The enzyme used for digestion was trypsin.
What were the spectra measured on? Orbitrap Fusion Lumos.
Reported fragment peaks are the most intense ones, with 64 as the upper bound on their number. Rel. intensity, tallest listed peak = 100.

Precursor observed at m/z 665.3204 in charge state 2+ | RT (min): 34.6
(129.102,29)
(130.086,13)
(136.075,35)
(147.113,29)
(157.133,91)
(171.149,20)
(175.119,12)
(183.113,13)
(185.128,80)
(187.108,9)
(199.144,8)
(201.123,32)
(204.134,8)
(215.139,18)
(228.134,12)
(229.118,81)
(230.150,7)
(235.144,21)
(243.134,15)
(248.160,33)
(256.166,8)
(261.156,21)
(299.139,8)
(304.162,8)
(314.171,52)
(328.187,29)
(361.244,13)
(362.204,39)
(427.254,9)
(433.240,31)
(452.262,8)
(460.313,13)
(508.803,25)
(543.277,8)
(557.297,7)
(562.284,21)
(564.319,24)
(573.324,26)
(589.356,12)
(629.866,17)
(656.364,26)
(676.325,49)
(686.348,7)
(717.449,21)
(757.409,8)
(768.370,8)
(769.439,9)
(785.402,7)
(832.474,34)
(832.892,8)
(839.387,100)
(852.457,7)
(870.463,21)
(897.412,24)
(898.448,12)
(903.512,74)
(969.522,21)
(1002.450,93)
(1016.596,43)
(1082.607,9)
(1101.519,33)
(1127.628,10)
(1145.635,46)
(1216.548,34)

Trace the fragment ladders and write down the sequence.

The precursor sits at m/z 665.3204 with charge 2+, so the neutral mass is 1328.626 Da.

From a start of water plus a proton (19.018), the y ions read from the C-terminal end:
y1 147.113: +128.095 = K
y2 204.134: +57.021 = G
y3 261.156: +57.022 = G
y4 362.204: +101.048 = T
y5 433.240: +71.036 = A
y6 562.284: +129.044 = E
y7 676.325: +114.041 = N
y8 839.387: +163.062 = Y
y9 1002.450: +163.063 = Y
y10 1101.519: +99.069 = V
y11 1216.548: +115.029 = D
MH+ - last y ion: 113.09 = L/I

b-ion ladder, read starting at the N-terminus, from a single proton (1.007):
b2 229.118: +228.111 = a gap that may be D + L/I, or E + V, or M + P (this step gives no order)
b3 328.187: +99.069 = V

matched_peptide = IDVYYNEATGGK; calculated_mass = 1328.625 Da. Note that the steps do not separate L from I.

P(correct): 99%
Fragment annotation:
  129.102 y1-H2O
  130.086 y1-NH3
  136.075 imm Y
  147.113 y1
  187.108 y2-NH3
  201.123 a2
  204.134 y2
  229.118 b2
  261.156 y3
  328.187 b3
  362.204 y4
  433.240 y5
  562.284 y6
  676.325 y7
  839.387 y8
  1002.450 y9
  1101.519 y10
  1216.548 y11